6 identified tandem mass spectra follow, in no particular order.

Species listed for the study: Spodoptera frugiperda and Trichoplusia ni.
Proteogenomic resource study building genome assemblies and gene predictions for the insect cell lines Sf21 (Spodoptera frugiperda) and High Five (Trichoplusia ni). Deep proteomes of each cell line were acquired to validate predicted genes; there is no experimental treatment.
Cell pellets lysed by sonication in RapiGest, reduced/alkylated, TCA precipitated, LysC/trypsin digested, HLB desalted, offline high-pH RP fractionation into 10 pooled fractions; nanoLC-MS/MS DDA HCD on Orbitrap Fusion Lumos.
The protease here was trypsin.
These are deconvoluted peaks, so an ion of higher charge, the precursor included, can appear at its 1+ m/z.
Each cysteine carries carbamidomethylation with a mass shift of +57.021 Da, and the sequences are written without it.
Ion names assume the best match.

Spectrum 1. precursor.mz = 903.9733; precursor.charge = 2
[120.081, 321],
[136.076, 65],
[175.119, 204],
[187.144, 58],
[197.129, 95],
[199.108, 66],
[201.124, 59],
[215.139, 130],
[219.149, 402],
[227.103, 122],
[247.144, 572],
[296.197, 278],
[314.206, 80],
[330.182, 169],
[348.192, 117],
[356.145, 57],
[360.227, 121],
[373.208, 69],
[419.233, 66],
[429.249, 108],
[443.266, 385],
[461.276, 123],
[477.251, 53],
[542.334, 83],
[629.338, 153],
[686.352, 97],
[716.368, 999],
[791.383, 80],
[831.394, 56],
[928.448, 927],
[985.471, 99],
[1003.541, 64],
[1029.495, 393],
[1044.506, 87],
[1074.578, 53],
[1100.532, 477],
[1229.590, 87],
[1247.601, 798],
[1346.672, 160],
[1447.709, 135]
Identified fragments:
* 120.081 = Imm-F
* 175.119 = y1
* 187.144 = internal LT-CO
* 197.129 = internal LT-H2O
* 199.108 = internal TP
* 201.124 = internal TV
* 215.139 = internal LT
* 219.149 = a2
* 247.144 = b2
* 296.197 = internal VLT-H2O
* 314.206 = internal VLT
* 330.182 = internal TVF-H2O
* 348.192 = internal TVF
* 360.227 = b3
* 443.266 = b4-H2O
* 461.276 = b4
* 542.334 = b5-H2O
* 629.338 = y7
* 716.368 = y8
* 831.394 = y9
* 928.448 = y10
* 1029.495 = y11
* 1100.532 = y12
* 1229.590 = y13-H2O
* 1247.601 = y13
* 1346.672 = y14
* 1447.709 = y15
Peptide call: FVLTVFATPDSPGASAAR (confidence 99%)
Modified residues: none
Theoretical neutral mass: 1805.9312 Da
Bond coverage: 11 of 17
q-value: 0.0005

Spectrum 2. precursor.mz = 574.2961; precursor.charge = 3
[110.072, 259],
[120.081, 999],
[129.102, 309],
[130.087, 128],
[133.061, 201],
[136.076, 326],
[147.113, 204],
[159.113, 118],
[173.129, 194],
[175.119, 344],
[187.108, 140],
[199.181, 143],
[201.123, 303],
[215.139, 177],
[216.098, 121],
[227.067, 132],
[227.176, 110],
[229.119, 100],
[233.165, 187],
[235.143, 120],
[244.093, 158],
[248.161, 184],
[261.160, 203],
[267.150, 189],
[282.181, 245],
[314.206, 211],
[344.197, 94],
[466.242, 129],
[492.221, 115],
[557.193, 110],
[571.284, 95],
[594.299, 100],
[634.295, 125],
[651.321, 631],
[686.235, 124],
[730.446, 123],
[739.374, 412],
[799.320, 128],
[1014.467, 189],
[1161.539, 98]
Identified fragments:
* 110.072 = Imm-H
* 120.081 = Imm-F
* 129.102 = y1-H2O
* 130.087 = y1-NH3
* 147.113 = y1
* 159.113 = a2
* 187.108 = b2
* 248.161 = y2
* 282.181 = b3-H2O
* 314.206 = internal SLL
* 492.221 = internal PAHAD
* 571.284 = y5
* 739.374 = y7
* 1014.467 = y10
* 1161.539 = y11
Peptide call: VSLLFFGSMPAHADTK (confidence 90%)
Modified residues: none
Theoretical neutral mass: 1719.8654 Da
Bond coverage: 7 of 15
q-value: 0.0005

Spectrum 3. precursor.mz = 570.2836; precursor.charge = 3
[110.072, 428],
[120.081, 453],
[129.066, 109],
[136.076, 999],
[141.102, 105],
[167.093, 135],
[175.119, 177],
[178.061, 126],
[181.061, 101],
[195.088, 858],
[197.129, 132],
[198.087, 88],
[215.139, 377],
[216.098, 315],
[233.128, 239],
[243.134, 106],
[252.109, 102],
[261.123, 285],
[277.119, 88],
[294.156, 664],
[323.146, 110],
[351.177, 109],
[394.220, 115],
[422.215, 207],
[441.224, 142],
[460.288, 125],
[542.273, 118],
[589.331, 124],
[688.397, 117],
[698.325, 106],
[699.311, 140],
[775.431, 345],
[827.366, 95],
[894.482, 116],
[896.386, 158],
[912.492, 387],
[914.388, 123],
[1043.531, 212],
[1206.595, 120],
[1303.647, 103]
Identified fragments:
* 110.072 = Imm-H
* 136.076 = Imm-Y
* 175.119 = y1
* 215.139 = a2
* 233.128 = internal YP-CO
* 243.134 = b2
* 261.123 = internal YP
* 460.288 = y4
* 589.331 = y5
* 688.397 = y6
* 775.431 = y7
* 894.482 = y8-H2O
* 912.492 = y8
* 1043.531 = y9
* 1206.595 = y10
* 1303.647 = y11
Peptide call: ELYPYMHSVESVVR (confidence 99%)
Modified residues: none
Theoretical neutral mass: 1707.8290 Da
Bond coverage: 10 of 13
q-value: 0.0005

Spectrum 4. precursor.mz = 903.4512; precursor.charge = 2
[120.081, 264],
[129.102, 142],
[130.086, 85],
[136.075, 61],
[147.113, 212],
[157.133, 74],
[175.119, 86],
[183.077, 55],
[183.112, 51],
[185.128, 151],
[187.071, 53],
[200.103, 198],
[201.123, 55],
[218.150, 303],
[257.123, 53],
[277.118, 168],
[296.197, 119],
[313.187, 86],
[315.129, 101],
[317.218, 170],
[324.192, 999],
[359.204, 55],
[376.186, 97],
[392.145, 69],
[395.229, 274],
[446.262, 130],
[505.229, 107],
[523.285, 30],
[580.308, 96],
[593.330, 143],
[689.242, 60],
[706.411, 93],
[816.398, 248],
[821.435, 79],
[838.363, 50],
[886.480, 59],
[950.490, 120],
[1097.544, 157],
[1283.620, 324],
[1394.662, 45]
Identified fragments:
* 120.081 = Imm-F
* 129.102 = y1-H2O
* 130.086 = y1-NH3
* 147.113 = y1
* 157.133 = internal LA-CO
* 183.112 = a2
* 185.128 = internal LA
* 187.071 = internal GE
* 200.103 = internal AQ
* 201.123 = y2-NH3
* 218.150 = y2
* 257.123 = internal AQG
* 277.118 = internal EF
* 296.197 = a3
* 313.187 = internal LAQ
* 315.129 = internal QGE
* 317.218 = y3
* 324.192 = b3
* 376.186 = internal DLF
* 392.145 = internal FED
* 395.229 = b4
* 446.262 = y4
* 505.229 = internal FEDL
* 523.285 = b5
* 580.308 = b6
* 593.330 = y5
* 706.411 = y6
* 821.435 = y7
* 950.490 = y8
* 1097.544 = y9
* 1283.620 = y11
* 1394.662 = y12-NH3
Peptide call: [Gln->pyro-Glu]-QVLAQGEFEDLFEVAK (confidence 99%)
Modified residues: cyclisation to pyroglutamate on the N-terminus
Theoretical neutral mass: 1804.8883 Da
Bond coverage: 13 of 15
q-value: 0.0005

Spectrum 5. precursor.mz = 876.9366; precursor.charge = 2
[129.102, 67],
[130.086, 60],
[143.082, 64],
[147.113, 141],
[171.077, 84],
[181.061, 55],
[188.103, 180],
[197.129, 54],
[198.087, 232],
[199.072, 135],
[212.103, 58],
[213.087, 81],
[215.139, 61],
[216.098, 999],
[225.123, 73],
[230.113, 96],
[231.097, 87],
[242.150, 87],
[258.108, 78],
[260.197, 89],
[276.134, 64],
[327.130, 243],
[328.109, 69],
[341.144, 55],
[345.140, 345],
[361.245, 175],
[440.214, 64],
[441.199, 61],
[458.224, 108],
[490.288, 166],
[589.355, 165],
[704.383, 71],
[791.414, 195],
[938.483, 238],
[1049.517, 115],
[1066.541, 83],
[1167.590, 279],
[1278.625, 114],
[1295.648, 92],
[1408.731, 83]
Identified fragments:
* 129.102 = y1-H2O
* 130.086 = y1-NH3
* 147.113 = y1
* 188.103 = a2
* 197.129 = internal TL-H2O
* 198.087 = b2-H2O
* 199.072 = b2-NH3
* 212.103 = internal QT-H2O
* 213.087 = internal TE-H2O
* 215.139 = internal TL
* 216.098 = b2
* 230.113 = internal QT
* 231.097 = internal TE
* 242.150 = internal LQ
* 260.197 = y2
* 276.134 = internal QF
* 327.130 = b3-H2O
* 345.140 = b3
* 361.245 = y3
* 440.214 = b4-H2O
* 441.199 = b4-NH3
* 458.224 = b4
* 490.288 = y4
* 589.355 = y5
* 704.383 = y6
* 791.414 = y7
* 938.483 = y8
* 1049.517 = y9-NH3
* 1066.541 = y9
* 1167.590 = y10
* 1278.625 = y11-NH3
* 1295.648 = y11
* 1408.731 = y12
Peptide call: NTELQTQFSDVETLK (confidence 99%)
Modified residues: none
Theoretical neutral mass: 1751.8578 Da
Bond coverage: 13 of 14
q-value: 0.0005

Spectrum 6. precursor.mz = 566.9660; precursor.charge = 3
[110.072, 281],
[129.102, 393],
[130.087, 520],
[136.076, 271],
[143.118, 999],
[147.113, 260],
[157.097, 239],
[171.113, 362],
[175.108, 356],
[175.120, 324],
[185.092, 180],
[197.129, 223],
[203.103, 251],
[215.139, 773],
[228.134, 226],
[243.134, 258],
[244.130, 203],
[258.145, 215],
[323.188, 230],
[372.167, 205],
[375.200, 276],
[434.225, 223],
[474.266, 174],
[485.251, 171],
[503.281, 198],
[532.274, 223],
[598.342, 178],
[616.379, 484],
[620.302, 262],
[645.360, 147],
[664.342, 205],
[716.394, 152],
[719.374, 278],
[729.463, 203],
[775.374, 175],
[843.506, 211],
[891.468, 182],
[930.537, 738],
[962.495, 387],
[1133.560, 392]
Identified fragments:
* 110.072 = Imm-H
* 129.102 = y1-H2O
* 130.087 = y1-NH3
* 136.076 = Imm-Y
* 147.113 = y1
* 243.134 = b4^2
* 258.145 = y2-NH3
* 372.167 = b3
* 485.251 = b4
* 532.274 = y5
* 598.342 = b5
* 645.360 = y6
* 716.394 = y7
Peptide call: YAHLIGQEAAIDAAQK (confidence 90%)
Modified residues: none
Theoretical neutral mass: 1697.8737 Da
Bond coverage: 7 of 15
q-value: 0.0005